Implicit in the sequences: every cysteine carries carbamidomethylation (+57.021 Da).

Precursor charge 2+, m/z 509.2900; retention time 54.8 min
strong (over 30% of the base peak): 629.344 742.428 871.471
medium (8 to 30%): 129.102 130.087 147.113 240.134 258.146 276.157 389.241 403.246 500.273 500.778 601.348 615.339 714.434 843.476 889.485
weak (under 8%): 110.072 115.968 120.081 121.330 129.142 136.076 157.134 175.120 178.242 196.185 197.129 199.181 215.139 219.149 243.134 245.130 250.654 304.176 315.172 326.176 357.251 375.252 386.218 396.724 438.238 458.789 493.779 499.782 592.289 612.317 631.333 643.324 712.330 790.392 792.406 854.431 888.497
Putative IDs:
1) RFVPEIEK	99%
Modified residues: none | Molecular formula: C47H76N12O13 | Calculated monoisotopic mass: 1016.5655 Da | Share of listed intensity explained: 81% | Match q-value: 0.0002 | Protein match: Uncharacterized helicase C28H8.3 (C28H8.3, Q09475) | Taxon: Caenorhabditis elegans | Stretches of unproven order: R1-F2
Annotated peaks: 120.081 is F immonium, 129.102 is y1-H2O, 130.087 is y1-NH3, 147.113 is y1, 197.129 is int(VP), 215.139 is int(EI-CO), 243.134 is int(EI), 250.654 is b4²⁺, 258.146 is y2-H2O, 276.157 is y2, 304.176 is b2, 315.172 is b5²⁺, 375.252 is a3, 386.218 is b3-NH3, 389.241 is y3, 403.246 is b3, 500.273 is y4-H2O, 500.778 is precursor-NH3²⁺, 601.348 is a5, 612.317 is b5-NH3, 615.339 is y5, 629.344 is b5, 714.434 is a6, 742.428 is b6, 843.476 is a7, 871.471 is b7

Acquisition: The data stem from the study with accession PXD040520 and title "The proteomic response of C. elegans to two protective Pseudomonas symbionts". The sample is from Caenorhabditis elegans. Recorded for this sample: material: whole body; genotype: wild type; treatment: Escherichia coli OP50 (control); time: 12 h post L4 (young adult); medium: peptone-free medium plates. The proteins underwent trypsin digestion. MS/MS on Orbitrap Fusion Lumos, fragmentation by HCD.